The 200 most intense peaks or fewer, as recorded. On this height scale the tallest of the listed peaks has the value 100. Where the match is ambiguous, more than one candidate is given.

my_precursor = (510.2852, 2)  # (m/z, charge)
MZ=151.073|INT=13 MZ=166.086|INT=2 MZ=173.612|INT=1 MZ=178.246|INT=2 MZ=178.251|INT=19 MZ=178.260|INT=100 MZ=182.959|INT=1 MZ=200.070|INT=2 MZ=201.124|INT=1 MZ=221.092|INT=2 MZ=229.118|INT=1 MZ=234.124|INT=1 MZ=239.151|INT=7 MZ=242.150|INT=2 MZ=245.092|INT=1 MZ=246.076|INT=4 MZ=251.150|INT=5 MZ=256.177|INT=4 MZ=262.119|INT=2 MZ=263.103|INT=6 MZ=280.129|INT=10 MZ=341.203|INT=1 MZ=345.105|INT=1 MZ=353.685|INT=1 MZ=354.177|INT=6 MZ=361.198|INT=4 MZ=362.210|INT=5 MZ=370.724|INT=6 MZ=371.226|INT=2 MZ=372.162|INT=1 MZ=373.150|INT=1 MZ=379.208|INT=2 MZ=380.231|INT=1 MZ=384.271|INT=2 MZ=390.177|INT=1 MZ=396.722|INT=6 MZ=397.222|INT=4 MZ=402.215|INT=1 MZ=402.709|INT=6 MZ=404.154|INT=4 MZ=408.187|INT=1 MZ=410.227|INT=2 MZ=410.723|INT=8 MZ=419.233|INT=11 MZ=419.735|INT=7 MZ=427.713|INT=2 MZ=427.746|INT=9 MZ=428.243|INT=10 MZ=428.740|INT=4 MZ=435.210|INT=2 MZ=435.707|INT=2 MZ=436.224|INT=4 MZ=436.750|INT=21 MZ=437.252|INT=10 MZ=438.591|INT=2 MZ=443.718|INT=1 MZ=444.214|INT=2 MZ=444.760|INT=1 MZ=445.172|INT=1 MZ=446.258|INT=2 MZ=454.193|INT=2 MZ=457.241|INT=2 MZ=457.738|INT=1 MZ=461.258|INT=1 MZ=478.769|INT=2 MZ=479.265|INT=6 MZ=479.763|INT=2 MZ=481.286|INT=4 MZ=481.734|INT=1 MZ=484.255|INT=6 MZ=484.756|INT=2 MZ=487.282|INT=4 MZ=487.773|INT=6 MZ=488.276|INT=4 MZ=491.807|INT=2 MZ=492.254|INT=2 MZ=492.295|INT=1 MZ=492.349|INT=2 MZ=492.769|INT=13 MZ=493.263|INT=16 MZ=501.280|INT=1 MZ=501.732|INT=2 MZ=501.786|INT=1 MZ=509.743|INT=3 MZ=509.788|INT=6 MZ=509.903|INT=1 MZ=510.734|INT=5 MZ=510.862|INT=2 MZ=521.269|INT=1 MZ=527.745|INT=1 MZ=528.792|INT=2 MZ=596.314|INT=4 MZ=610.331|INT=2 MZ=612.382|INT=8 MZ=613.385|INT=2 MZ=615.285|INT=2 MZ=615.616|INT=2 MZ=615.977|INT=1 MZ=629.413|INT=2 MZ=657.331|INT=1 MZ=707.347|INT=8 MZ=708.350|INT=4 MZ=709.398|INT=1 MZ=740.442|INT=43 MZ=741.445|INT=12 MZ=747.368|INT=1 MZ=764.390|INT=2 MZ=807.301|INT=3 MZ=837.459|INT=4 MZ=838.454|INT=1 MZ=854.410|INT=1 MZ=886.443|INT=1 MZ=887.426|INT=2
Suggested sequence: VRKDLQNF
Assignment confidence: secure
Chemical formula: C45H74N14O13
Calculated monoisotopic mass: 1018.5560 Da
Mass error: -0.1 ppm
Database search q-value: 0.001
Protein: Protein S100-A9 (S100A9, P06702)
Location: 41-48
Protein's organism: Homo sapiens
Order taken from the database: V1-R2
Matched peaks: 166.086 [y1], 280.129 [y2], 408.187 [y3], 521.269 [y4], 764.390 [y6], 256.177 [b2], 384.271 [b3], 612.382 [b5], 740.442 [b6], 370.724 [b6++], 427.746 [b7++], 262.119 [y2-H2O], 263.103 [y2-NH3], 390.177 [y3-H2O], 747.368 [y6-NH3], 239.151 [b2-NH3], 481.286 [b4-H2O], 362.210 [b6-NH3++], 837.459 [b7-NH3], 419.233 [b7-NH3++], 501.280 [prec-H2O++], 371.226 [b6++ 13C], 419.735 [b7-NH3++ 13C], 501.786 [prec-H2O++ 13C], 613.385 [b5 13C], 741.445 [b6 13C]

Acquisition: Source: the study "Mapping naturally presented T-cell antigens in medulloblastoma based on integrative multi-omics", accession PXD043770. The analysed material came from Homo sapiens. Experimental condition: material: brain tumor tissue; clinical group: medulloblastoma; extract: HLA class I immunoprecipitation (W6/32). The analysis was done without digesting the sample with a protease. Instrument = Orbitrap Fusion Lumos; fragmentation = CID.